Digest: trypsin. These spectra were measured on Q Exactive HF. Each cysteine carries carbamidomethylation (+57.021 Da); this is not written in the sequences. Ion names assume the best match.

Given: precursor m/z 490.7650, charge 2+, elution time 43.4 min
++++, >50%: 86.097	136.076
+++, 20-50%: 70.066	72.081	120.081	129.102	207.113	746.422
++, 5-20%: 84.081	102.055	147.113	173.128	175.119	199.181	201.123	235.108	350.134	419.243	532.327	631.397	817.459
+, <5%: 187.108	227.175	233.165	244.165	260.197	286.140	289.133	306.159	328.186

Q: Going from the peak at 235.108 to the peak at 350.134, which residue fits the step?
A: gap=115.026; residue=aspartate (D); residue mass=115.027

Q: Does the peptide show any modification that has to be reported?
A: Nope.

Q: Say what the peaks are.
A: 72.081 V immonium, 86.097 L/I immonium, 136.076 Y immonium, 175.119 y1, 199.181 int(LL-CO), 207.113 a2, 227.175 int(LL), 235.108 b2, 286.140 int(ADV), 289.133 y2-NH3, 306.159 y2, 328.186 int(DVL), 350.134 b3, 419.243 y3, 532.327 y4, 631.397 y5, 746.422 y6, 817.459 y7

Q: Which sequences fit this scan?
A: YADVLLMR
Certainty: confident